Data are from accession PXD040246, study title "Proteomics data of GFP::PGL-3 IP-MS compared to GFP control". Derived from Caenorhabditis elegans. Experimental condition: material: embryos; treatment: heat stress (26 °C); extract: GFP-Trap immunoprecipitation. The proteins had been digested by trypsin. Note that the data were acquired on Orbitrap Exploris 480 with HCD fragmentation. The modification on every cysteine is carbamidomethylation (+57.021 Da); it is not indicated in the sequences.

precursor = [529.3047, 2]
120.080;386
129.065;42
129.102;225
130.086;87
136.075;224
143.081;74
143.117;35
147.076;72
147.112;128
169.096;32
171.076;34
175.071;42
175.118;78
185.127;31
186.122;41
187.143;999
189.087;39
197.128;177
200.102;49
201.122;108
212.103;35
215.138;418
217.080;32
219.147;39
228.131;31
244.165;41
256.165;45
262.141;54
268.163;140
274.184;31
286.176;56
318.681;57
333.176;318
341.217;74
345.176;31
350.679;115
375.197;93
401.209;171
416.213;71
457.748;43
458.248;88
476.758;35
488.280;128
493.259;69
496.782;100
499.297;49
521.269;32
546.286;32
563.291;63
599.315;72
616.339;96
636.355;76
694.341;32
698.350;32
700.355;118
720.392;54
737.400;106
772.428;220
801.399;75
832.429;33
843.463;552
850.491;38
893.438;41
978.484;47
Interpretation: TLAGVQLGNGK - confident
Modified residues: none
Molecular formula: C45H80N14O15
Calculated monoisotopic mass: 1056.5928 Da
Bond coverage: 6 of 10
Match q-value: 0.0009
Protein match: DAF-16/FOXO Controlled, germline Tumor affecting (dct-18, O62277)
Protein's organism: Caenorhabditis elegans
Precursor neutral mass: 1056.595 Da
Ions assigned: int AG = 129.065; y1-H2O = 129.102; y1-NH3 = 130.086; y1 = 147.112; int LA = 185.127; y2-H2O = 186.122; a2 = 187.143; b2-H2O = 197.128; b2 = 215.138; int VQ = 228.131; b3-H2O = 268.163; b3 = 286.176; int VQL = 341.217; y4 = 375.197; y5 = 488.280; y6-NH3 = 599.315; y6 = 616.339; y8 = 772.428; y9 = 843.463